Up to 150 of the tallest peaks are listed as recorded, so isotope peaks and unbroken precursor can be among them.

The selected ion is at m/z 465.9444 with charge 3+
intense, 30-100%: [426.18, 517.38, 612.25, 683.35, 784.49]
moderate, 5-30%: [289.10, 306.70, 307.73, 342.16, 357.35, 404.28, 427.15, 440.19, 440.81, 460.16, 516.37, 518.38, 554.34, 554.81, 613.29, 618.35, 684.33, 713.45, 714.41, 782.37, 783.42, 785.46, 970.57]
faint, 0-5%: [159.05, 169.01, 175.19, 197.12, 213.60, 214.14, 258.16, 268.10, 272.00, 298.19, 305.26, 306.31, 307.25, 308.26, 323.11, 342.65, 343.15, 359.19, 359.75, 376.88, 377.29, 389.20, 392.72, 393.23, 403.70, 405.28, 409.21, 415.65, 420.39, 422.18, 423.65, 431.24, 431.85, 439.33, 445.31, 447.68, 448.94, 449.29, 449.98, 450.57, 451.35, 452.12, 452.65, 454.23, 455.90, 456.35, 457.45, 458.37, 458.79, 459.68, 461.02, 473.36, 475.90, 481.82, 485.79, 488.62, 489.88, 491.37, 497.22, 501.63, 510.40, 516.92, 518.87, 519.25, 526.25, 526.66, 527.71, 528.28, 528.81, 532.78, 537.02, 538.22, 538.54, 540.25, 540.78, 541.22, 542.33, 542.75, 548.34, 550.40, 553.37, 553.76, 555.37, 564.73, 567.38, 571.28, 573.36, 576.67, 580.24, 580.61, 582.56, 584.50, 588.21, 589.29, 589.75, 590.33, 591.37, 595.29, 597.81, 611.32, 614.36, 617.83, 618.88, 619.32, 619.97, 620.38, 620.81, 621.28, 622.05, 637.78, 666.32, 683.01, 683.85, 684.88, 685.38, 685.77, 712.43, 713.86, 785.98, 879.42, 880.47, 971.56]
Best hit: [+304.2071]-VLPVAWHNR (high, 99%)
Chemical formula: C59[13C]7H103N17[15N]2O14; Precursor error: +0.4 ppm; Explained intensity: 66%; Organism: Macaca mulatta; Precursor neutral mass: 1394.811 Da; Residues whose order the peaks leave open: none
Identified fragments:
- Imm-W, 159.05
- y3^2+, 213.60
- y2, 289.10
- y4^2+, 306.70
- b3^2+, 307.73
- y5^2+, 342.16
- b4^2+, 357.35
- b5^2+, 392.72
- b1, 404.28
- b1 M+1, 405.28
- y3, 426.18
- y3 M+1, 427.15
- y7^2+, 440.19
- precursor-H2O^3+, 460.16
- b6^2+, 485.79
- b2, 517.38
- b2 M+1, 518.38
- b7^2+, 554.34
- b8^2+, 611.32
- y4, 612.25
- y4 M+1, 613.29
- y5, 683.35
- b4, 713.45
- y6, 782.37
- y6 M+1, 783.42
- b5, 784.49
- b5 M+1, 785.46
- y7, 879.42
- b6, 970.57
- b6 M+1, 971.56

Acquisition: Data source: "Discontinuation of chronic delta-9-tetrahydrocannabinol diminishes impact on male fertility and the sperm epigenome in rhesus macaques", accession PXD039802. Sampled organism(s): Macaca mulatta. Sample conditions: run type: fraction series; material: seminal fluid; mixed conditions: pre-THC, moderate THC, heavy THC and post-discontinuation samples plus pooled reference. Cleaved with trypsin. Instrument for these spectra: Orbitrap Fusion. Fragment masses are of low resolution, good to about 0.5 m/z.